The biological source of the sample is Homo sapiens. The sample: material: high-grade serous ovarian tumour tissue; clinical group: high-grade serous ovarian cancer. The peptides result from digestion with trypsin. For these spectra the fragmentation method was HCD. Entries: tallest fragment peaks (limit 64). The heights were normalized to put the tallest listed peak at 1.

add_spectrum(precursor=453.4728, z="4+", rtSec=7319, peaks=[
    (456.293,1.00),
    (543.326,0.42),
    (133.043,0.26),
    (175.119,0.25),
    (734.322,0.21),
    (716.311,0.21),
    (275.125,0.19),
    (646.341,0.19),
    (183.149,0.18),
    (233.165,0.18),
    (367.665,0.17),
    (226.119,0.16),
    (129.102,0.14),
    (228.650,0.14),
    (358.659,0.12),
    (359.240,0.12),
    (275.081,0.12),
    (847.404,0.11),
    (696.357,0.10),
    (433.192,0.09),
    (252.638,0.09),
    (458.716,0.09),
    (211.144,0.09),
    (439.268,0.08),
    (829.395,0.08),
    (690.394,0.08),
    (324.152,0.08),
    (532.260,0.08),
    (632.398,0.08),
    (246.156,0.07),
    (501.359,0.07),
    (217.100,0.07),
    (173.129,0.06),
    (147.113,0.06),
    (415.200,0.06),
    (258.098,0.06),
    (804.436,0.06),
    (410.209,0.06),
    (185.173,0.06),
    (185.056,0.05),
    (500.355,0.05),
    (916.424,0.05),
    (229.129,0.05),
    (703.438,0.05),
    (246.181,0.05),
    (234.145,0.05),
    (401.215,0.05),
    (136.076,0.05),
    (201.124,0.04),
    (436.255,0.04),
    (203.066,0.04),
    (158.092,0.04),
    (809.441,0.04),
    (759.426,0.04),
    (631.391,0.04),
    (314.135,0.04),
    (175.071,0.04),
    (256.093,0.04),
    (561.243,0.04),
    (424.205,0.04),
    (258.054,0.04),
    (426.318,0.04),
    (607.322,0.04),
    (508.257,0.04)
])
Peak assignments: y_1 +R (175.119) | y_2 +A (246.156) | y_3 +L (359.240) | y_4 +P (456.293) | y_4(2+) (228.650) | y_5 +S (543.326) | y_6 +F (690.394) | y_7 +N (804.436) | b_2 +HH (275.125) | b_4 +TG (433.192) | b_4(2+) (217.100) | b_5 +V (532.260) | b_6(2+) +D (324.152) | b_7 +S (734.322) | b_7(2+) (367.665) | b_8 +L (847.404) | b_8(2+) (424.205) | b_10(2+) +C[+57.0215]N (561.243) | y_1-NH3 (158.092) | y_2-NH3 (229.129) | y_4-NH3 (439.268) | b_7-H2O (716.311) | b_7-H2O(2+) (358.659) | b_8-H2O (829.395) | b_8-H2O(2+) (415.200) | internal SL-CO (173.129) | internal DS-CO (175.071) | internal PL-CO (183.149) | internal DS-H2O (185.056) | internal SL (201.124) | internal DS (203.066) | internal PL (211.144) | internal C[+57.0215]N (275.081) | imm. C(cam) (133.043)
Best candidate: HHTGVDSLC[+57.0215]NFSPLAR, 99%
PTMs: carbamidomethylation on C9 | Theoretical neutral mass: 1809.8581 Da | Intensity explained: 70% | Source protein: Mucin-16 (MUC16, Q8WXI7) | Position in protein: 14385-14400 | Taxon: Homo sapiens | Stretches of unproven order: T3-G4